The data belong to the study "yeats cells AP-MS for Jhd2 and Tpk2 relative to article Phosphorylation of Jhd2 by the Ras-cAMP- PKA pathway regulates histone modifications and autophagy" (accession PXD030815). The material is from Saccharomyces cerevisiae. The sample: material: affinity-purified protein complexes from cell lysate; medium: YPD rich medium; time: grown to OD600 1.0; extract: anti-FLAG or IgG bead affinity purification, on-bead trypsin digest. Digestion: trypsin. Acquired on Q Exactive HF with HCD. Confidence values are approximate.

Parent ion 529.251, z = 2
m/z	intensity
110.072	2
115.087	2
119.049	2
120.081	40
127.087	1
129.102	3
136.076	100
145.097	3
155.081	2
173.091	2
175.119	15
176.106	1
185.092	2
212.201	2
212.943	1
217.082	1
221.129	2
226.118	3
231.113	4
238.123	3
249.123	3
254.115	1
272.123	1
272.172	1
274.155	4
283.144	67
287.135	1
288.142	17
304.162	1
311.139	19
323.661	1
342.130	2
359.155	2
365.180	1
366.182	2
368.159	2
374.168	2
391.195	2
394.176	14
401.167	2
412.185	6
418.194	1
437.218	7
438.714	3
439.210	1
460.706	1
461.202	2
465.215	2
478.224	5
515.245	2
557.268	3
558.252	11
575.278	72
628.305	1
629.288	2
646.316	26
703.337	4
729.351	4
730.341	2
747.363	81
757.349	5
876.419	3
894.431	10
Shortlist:
1) YFTAPSSER (confidence 99%)
PTMs: none | Explained intensity: 91% | Protein: Large ribosomal subunit protein uL24B (RPL26B, P53221) | Position in protein: 19-27 | Observed mass: 1056.487 Da | Residues the ladder does not order: none
Ion assignments: 175.119: y1; 304.162: y2; 391.195: y3; 478.224: y4; 575.278: y5; 288.142: y5++; 646.316: y6; 323.661: y6++; 747.363: y7; 894.431: y8; 311.139: b2; 412.185: b3; 287.135: y2-NH3; 374.168: y3-NH3; 461.202: y4-NH3; 557.268: y5-H2O; 558.252: y5-NH3; 628.305: y6-H2O; 629.288: y6-NH3; 729.351: y7-H2O; 730.341: y7-NH3; 365.180: y7-H2O++; 876.419: y8-H2O; 438.714: y8-H2O++; 439.210: y8-NH3++; 394.176: b3-H2O; 465.215: b4-H2O; 283.144: a2; 145.097: int TA-CO; 155.081: int TA-H2O; 173.091: int TA; 185.092: int PS; 217.082: int SE; 221.129: int FT-CO; 231.113: int FT-H2O; 249.123: int FT; 254.115: int PSS-H2O; 272.123: int PSS; 401.167: int PSSE; 120.081: Imm-F; 136.076: Imm-Y